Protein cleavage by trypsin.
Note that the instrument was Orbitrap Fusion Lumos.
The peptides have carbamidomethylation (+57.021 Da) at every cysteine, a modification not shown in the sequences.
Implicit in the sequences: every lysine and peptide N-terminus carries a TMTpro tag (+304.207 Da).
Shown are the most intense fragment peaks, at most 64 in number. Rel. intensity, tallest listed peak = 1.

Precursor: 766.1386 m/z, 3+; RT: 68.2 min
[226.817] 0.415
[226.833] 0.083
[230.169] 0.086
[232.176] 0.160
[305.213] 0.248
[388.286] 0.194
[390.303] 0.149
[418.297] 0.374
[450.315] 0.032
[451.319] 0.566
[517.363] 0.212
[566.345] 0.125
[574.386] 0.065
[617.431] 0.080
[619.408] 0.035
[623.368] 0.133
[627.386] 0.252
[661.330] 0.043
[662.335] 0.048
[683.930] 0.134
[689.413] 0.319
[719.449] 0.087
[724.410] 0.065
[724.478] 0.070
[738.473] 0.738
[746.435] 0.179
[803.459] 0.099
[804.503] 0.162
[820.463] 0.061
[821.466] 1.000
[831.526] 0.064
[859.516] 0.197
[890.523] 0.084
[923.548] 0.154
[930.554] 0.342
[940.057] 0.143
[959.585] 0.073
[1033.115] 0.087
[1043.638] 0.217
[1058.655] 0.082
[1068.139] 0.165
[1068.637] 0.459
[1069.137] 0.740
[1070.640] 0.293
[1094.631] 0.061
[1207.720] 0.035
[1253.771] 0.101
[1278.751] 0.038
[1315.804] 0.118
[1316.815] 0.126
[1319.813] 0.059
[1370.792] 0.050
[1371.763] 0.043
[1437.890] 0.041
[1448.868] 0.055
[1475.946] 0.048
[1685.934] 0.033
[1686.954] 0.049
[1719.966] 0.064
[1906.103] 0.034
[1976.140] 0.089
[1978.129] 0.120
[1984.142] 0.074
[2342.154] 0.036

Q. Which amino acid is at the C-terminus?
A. K, lysine.

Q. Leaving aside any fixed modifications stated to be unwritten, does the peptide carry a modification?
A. Yes. To report: deamidation on N13.

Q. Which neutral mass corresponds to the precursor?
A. Mass (neutral) 2295.394 Da, computed as (m/z − 1.00728) × 3.

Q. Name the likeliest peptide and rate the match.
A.
  IVGDGIAIKPTGN[Deamidated]K	99%

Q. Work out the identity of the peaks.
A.
821.466,y5+
738.473,b9++
451.319,y1+
418.297,b1+
930.554,b7+
689.413,b4+
627.386,y6++
305.213,tag ion
1043.638,b8+
517.363,b2+
859.516,b6+
746.435,b5+
804.503,y10++
923.548,b13++
390.303,a1+
940.057,y13++
683.930,y7++
623.368,y3+
566.345,y2+
1253.771,y6+
803.459,y5-H2O+
719.449,y8++
890.523,y12++
617.431,internal AIK
574.386,b3+
724.410,y4+
831.526,a6+
1475.946,b9+
1437.890,y8+

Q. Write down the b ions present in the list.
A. b1, b2, b3, b4, b5, b6, b7, b8, b9 and b13.

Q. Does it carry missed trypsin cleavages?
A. It has none.